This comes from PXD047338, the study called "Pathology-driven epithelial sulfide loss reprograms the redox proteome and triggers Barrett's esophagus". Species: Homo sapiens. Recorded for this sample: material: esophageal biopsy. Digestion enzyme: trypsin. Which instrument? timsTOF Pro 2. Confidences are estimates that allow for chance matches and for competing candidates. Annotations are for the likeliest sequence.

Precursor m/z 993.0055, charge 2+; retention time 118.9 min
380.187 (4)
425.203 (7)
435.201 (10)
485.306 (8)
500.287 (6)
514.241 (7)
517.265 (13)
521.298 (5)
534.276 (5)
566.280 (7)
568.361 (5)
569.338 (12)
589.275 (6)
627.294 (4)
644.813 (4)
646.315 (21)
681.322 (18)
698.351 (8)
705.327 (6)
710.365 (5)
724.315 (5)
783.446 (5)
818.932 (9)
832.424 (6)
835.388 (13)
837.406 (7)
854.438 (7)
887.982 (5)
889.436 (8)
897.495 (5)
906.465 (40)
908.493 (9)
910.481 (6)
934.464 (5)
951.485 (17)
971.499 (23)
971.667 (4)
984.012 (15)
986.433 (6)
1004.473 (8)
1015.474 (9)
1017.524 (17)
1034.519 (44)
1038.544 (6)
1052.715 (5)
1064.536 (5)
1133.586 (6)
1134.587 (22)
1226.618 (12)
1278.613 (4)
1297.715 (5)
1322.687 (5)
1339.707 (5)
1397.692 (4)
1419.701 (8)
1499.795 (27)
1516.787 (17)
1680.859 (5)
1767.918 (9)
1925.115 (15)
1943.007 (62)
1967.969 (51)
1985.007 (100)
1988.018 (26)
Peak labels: parent = 1985.007 | y8 = 1034.519 | y7 = 906.465 | y5 = 646.315 | b6 = 681.322 | b8 = 951.485 | parent-H2O++ = 984.012 | b7-NH3 = 835.388 | y4 = 517.265 | b10 = 1226.618 | b4-H2O = 435.201 | y11 = 1419.701 | y7-NH3 = 889.436 | b14-NH3++ = 854.438 | y9 = 1133.586 | y15-H2O++ = 910.481 | b11-NH3 = 1322.687 | b8-NH3 = 934.464 | b11 = 1339.707 | y11++ = 710.365
Call: FASFIDK[Carbamyl]VQFLEQQNK
Probability: 90%
Monoisotopic mass: 1984.0054 Da
Error: -4.5 ppm
Matched intensity: 43%
Cleavages seen: 8 of 15
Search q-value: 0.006
Source protein: Keratin, type II cytoskeletal 4 (KRT4, P19013)
Location: 148-163
Taxon: Homo sapiens